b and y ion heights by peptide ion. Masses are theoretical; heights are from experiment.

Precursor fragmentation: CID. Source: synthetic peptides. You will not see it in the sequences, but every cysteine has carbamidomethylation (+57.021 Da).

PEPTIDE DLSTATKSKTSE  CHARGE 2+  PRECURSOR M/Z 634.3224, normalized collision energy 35
229.118 , 13 b2
235.092 , 9 y2
316.150 , 7 b3
336.140 , 6 y3
390.709 , 2 y7++
417.198 , 3 b4
426.227 , 6 y8++
464.235 , 9 y4
476.751 , 29 y9++
488.235 , 7 b5
517.280 , 23 b10++
520.267 , 100 y10++
551.267 , 42 y5
560.796 , 16 b11++
576.809 , 59 y11++
589.283 , 8 b6
679.362 , 25 y6
717.378 , 4 b7
780.410 , 68 y7
804.410 , 10 b8
851.447 , 45 y8
932.505 , 39 b9
952.495 , 26 y9
1033.552 , 10 b10
1039.527 , 29 y10
1120.584 , 1 b11

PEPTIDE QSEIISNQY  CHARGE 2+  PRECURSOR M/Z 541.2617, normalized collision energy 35
182.081 , 19 y1
216.098 , 1 b2
310.140 , 11 y2
345.140 , 3 b3
424.183 , 24 y3
458.225 , 22 b4
511.215 , 92 y4
571.309 , 100 b5
624.299 , 24 y5
658.341 , 27 b6
737.383 , 3 y6
772.384 , 9 b7
900.442 , 36 b8

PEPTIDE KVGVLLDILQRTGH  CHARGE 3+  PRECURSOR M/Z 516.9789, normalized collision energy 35
156.077 , 4 y1
213.098 , 3 y2
228.171 , 2 b2
299.656 , 3 y5++
314.146 , 4 y3
356.198 , 9 y6++
384.261 , 2 b4
412.741 , 39 y7++
470.247 , 15 y4
497.345 , 4 b5
526.796 , 5 y9++
583.338 , 18 y10++
598.306 , 29 y5
610.429 , 3 b6
618.395 , 9 b11++
632.872 , 3 y11++
661.383 , 51 y12++
668.919 , 5 b12++
697.430 , 16 b13++
711.390 , 100 y6
725.456 , 23 b7
824.474 , 6 y7
838.540 , 12 b8
939.501 , 5 y8
951.624 , 2 b9
1052.585 , 2 y9

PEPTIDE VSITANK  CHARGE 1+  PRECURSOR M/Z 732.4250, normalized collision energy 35
261.156 , 61 y2
300.192 , 4 b3
332.193 , 52 y3
401.239 , 33 b4
433.241 , 100 y4
472.277 , 19 b5
546.325 , 52 y5
586.320 , 37 b6
633.357 , 26 y6

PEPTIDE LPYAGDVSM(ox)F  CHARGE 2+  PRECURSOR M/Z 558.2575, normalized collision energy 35
166.086 , 16 y1
313.122 , 21 y2
374.207 , 4 b3
400.154 , 39 y3
445.245 , 6 b4
499.222 , 8 y4
502.266 , 4 b5
614.249 , 2 y5
617.293 , 11 b6
671.271 , 6 y6
716.361 , 61 b7
742.308 , 5 y7
803.393 , 24 b8
950.429 , 100 b9